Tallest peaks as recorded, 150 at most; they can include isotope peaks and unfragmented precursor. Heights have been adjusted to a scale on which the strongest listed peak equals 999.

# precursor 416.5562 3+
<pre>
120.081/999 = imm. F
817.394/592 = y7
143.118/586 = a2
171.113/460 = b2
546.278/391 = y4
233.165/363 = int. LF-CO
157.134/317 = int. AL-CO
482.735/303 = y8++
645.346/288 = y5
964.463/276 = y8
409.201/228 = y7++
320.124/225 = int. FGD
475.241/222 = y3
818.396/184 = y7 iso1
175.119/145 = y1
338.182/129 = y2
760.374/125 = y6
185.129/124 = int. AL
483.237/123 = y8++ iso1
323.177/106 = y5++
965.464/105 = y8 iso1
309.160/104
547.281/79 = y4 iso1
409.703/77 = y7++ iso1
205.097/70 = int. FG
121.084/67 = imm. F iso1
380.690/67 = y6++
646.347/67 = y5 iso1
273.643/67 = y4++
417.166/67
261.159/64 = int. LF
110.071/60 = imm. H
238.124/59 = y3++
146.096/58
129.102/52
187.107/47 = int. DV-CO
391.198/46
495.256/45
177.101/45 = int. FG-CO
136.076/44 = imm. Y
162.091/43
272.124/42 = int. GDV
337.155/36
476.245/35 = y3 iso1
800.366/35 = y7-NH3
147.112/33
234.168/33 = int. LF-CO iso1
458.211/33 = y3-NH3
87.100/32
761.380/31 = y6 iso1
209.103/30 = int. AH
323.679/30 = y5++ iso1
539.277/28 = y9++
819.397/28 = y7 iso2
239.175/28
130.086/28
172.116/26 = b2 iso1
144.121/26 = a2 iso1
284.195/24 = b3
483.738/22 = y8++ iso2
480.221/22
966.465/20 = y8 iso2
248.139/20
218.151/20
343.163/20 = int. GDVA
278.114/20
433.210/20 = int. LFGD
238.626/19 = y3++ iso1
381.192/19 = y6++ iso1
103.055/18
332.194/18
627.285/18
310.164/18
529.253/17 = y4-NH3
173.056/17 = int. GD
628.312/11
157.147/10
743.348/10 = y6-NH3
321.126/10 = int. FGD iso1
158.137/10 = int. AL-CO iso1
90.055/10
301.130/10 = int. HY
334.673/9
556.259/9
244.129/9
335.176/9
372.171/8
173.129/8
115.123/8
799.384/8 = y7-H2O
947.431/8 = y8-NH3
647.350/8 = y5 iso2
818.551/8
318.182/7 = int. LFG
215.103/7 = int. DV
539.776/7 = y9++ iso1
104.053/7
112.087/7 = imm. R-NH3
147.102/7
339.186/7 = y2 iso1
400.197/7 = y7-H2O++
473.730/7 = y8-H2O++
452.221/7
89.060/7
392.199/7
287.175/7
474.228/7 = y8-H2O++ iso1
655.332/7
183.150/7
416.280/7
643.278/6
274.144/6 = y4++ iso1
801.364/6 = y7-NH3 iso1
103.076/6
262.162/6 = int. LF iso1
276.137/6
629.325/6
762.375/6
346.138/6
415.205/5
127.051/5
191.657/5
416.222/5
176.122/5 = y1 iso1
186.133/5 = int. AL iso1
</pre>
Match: VALFGDVAHYR (very high, 99%)
Elemental formula: C58H86N16O15 | Calculated mass: 1246.6459 Da | Share of listed intensity explained: 89% | Backbone bonds with an ion: 9 of 10 | Source protein: Lipoprotein (MXAN_2903, Q1D8A9) | Measured neutral mass: 1246.647 Da | Order not shown by the fragments: V1-A2

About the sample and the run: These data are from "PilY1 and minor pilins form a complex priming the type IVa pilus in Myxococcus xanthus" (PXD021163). Sample origin: Myxococcus xanthus DK 1622. The sample: strain: DK1622 derivative. Digestion enzyme: trypsin. Acquisition was done on Q Exactive.